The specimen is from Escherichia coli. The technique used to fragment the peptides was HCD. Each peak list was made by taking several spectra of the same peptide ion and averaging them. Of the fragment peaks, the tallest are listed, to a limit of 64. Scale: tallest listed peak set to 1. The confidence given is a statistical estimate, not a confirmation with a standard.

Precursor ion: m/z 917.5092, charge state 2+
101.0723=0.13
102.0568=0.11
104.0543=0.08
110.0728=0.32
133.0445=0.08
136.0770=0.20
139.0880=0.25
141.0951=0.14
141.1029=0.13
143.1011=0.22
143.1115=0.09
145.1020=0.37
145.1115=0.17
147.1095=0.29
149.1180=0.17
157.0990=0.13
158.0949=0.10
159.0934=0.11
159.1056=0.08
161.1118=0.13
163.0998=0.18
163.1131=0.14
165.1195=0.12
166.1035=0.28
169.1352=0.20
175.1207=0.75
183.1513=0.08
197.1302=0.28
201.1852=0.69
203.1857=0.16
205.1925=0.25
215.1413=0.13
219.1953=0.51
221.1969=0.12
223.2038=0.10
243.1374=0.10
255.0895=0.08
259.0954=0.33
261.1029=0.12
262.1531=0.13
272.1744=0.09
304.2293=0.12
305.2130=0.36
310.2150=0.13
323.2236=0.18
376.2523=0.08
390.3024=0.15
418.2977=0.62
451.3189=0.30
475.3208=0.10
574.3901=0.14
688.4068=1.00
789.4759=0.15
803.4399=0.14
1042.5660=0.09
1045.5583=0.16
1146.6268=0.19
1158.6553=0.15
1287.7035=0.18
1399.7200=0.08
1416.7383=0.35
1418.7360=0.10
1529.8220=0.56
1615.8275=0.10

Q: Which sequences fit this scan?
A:
1. (+304.21)-LEELEIDGLTLER, secure, 99%

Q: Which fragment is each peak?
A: y6 (688.4068); y1 (175.1207); b1 (418.2977); cleaved tag (305.2130); y12 (1416.7383); b7 (1146.6268); y11 (1287.7035); y9 (1045.5583); b4 (789.4759); a1 (390.3024); y10 (1158.6553); y7 (803.4399); Imm-E (102.0568); y1-NH3 (158.0949); y12-NH3 (1399.7200)

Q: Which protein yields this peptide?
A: Guanosine-5'-triphosphate,3'-diphosphate pyrophosphatase (gppA, P25552), residues 249 to 261.